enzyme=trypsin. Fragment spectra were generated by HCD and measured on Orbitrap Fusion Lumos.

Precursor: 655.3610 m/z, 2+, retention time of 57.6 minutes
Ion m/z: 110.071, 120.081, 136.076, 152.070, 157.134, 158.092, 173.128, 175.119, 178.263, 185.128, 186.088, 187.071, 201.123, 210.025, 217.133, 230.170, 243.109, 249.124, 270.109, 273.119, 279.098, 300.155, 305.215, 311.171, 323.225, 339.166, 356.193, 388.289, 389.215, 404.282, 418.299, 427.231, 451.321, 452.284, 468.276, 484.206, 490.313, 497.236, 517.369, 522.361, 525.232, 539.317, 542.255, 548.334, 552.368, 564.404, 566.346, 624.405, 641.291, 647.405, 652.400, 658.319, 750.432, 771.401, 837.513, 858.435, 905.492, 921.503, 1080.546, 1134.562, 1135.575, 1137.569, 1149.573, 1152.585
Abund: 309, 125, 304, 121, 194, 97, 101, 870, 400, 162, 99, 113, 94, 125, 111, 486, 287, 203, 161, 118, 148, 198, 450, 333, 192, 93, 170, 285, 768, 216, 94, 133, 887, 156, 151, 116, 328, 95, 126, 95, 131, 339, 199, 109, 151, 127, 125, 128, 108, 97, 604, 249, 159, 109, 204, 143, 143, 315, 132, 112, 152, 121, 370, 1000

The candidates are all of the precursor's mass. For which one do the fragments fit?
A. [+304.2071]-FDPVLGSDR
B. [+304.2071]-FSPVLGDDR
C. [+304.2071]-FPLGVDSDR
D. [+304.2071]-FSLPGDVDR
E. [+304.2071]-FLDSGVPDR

Option D: [+304.2071]-FSLPGDVDR. The matched b and y ions number 4 for A, 6 for B, 4 for C, 9 for D and 4 for E.

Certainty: confident
Labelled peaks: 175.119: y1 +R; 389.215: y3 +VD; 658.319: y6 +PGD; 771.401: y7 +L; 858.435: y8 +S; 452.284: b1 +[+304.2071]-F; 539.317: b2 +S; 652.400: b3 +L; 921.503: b6 +PGD; 158.092: y1-NH3; 273.119: y2-NH3; 641.291: y6-NH3; 624.405: a3; 270.109: int. PGD; 484.206: int. PGDVD; 120.081: imm(F); 305.215: tag ion